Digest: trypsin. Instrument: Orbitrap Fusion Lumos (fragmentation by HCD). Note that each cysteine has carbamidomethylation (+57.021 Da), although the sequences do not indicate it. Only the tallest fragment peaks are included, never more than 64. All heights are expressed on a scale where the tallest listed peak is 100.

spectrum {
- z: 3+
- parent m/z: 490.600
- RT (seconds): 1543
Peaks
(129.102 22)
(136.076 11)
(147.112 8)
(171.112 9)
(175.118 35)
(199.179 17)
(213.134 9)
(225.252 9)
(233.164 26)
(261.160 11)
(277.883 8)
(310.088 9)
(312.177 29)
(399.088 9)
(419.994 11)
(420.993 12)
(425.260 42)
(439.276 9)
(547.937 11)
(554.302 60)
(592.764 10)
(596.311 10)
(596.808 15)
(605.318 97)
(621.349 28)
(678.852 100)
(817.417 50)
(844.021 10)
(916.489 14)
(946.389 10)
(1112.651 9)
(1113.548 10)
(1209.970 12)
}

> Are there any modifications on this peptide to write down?
No reportable modification.

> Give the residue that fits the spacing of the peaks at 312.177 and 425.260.
Difference 113.083, in line with leucine or isoleucine (L/I) (residue mass 113.084).

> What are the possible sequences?
LFVRGDEVELHR
Reliability: 99%

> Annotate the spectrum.
y1 175.118
y3(2+) 213.134
a2 233.164
b2 261.160
y2 312.177
y3 425.260
y4 554.302
y10-18(2+) 596.311
y10-17(2+) 596.808
y10(2+) 605.318
y11(2+) 678.852
b7 817.417
b8 916.489

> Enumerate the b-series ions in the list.
b2, b7 and b8.

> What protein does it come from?
Galactofuranosyltransferase GlfT1 (glfT1, A0R5Z2), residues 188 to 199.

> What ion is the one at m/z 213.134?
The ion y3(2+) gives the peak at m/z 213.134; it corresponds to the last 3 residues (LHR), charge 2+.

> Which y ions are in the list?
y1, y2, y3, y4, y10 and y11.